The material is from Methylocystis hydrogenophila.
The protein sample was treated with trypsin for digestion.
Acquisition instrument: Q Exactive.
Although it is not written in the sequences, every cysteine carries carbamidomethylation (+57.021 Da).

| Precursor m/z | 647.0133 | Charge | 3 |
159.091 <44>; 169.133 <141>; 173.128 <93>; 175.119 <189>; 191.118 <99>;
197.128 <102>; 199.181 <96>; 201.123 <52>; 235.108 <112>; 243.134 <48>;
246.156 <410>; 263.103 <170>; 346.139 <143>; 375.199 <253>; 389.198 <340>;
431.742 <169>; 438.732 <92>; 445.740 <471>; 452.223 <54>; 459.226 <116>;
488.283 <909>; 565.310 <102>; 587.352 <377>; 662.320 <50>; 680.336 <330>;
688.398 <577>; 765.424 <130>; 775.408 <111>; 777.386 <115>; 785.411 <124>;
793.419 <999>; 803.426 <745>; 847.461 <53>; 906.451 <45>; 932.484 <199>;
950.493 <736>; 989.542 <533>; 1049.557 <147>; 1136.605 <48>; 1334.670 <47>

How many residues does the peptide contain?
Its length is 18 residues.

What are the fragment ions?
y1 +R 175.119, y2 +A 246.156, y3 +E 375.199, y4 +L 488.283, y5 +V 587.352, y6 +T 688.398, y7 +D 803.426, y8 +F 950.493, y9 +V 1049.557, b5 452.223, b6 +L 565.310, b7 +D 680.336, b8 +L 793.419, b9^2 +P 445.740, b10 +V 989.542, b11 +F 1136.605, y7-H2O 785.411, y8-H2O 932.484, b7-H2O 662.320, b8-H2O 775.408, b13-H2O 1334.670, a8 765.424, int(PV-CO) 169.133, int(SI-CO) 173.128, int(PV) 197.128, int(SI) 201.123, int(FD-CO) 235.108, int(LE) 243.134, int(FD) 263.103, int(PVFD) 459.226

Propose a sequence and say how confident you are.
GGSIHLDLPVFDTVLEAR
Confidence in the match: confident

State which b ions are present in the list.
b5, b6, b7, b8, b9, b10 and b11.